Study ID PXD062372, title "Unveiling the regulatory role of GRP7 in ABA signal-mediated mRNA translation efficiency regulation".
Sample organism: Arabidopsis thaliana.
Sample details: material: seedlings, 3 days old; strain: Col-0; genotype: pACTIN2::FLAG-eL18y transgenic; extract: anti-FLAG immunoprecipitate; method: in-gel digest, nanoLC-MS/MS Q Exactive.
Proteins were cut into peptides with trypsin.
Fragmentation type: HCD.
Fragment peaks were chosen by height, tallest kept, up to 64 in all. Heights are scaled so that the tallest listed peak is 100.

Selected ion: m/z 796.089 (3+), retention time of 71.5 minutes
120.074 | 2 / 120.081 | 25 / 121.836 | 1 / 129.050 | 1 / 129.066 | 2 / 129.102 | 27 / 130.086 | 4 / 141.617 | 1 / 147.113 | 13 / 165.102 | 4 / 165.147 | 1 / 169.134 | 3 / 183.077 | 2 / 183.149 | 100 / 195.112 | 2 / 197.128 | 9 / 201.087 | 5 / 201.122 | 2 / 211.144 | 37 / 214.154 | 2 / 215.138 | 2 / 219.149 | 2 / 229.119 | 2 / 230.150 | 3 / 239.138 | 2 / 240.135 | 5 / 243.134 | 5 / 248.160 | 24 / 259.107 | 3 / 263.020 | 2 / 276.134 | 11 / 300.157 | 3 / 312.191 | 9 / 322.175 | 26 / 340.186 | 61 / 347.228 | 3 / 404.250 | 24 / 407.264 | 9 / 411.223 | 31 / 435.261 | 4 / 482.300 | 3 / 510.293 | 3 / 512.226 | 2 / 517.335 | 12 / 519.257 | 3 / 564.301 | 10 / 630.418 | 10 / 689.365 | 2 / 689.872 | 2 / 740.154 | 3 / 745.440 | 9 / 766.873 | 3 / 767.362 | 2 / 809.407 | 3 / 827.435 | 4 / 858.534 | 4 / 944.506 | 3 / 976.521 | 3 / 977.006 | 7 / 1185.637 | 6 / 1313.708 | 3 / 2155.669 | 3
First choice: [Gln->pyro-Glu]-QIPIEAVFQKDEM[Oxidation]IDIIGVTK
Estimated confidence: 99%
Elemental formula: C108H176N24O34S
Calculated monoisotopic mass: 2385.2502 Da
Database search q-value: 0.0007
Measured neutral mass: 2385.245 Da
Labelled peaks:
120.074 | 2 <?> / 120.081 | 25 <imm F> / 121.836 | 1 <?> / 129.050 | 1 <?> / 129.066 | 2 <?> / 129.102 | 27 <y1-18> / 130.086 | 4 <y1-17> / 141.617 | 1 <?> / 147.113 | 13 <y1> / 165.102 | 4 <?> / 165.147 | 1 <?> / 169.134 | 3 <?> / 183.077 | 2 <?> / 183.149 | 100 <?> / 195.112 | 2 <?> / 197.128 | 9 <a2> / 201.087 | 5 <?> / 201.122 | 2 <?> / 211.144 | 37 <?> / 214.154 | 2 <?> / 215.138 | 2 <?> / 219.149 | 2 <?> / 229.119 | 2 <?> / 230.150 | 3 <y2-18> / 239.138 | 2 <?> / 240.135 | 5 <?> / 243.134 | 5 <?> / 248.160 | 24 <y2> / 259.107 | 3 <?> / 263.020 | 2 <?> / 276.134 | 11 <?> / 300.157 | 3 <internal EAV> / 312.191 | 9 <?> / 322.175 | 26 <b3> / 340.186 | 61 <internal PIE> / 347.228 | 3 <y3> / 404.250 | 24 <y4> / 407.264 | 9 <a4> / 411.223 | 31 <internal PIEA> / 435.261 | 4 <b4> / 482.300 | 3 <?> / 510.293 | 3 <internal PIEAV> / 512.226 | 2 <?> / 517.335 | 12 <y5> / 519.257 | 3 <internal FQKD> / 564.301 | 10 <b5> / 630.418 | 10 <y6> / 689.365 | 2 <y12(2+)> / 689.872 | 2 <y12(2+) 13C> / 740.154 | 3 <?> / 745.440 | 9 <y7> / 766.873 | 3 <?> / 767.362 | 2 <?> / 809.407 | 3 <?> / 827.435 | 4 <?> / 858.534 | 4 <y8> / 944.506 | 3 <?> / 976.521 | 3 <?> / 977.006 | 7 <?> / 1185.637 | 6 <y11-64> / 1313.708 | 3 <?> / 2155.669 | 3 <?>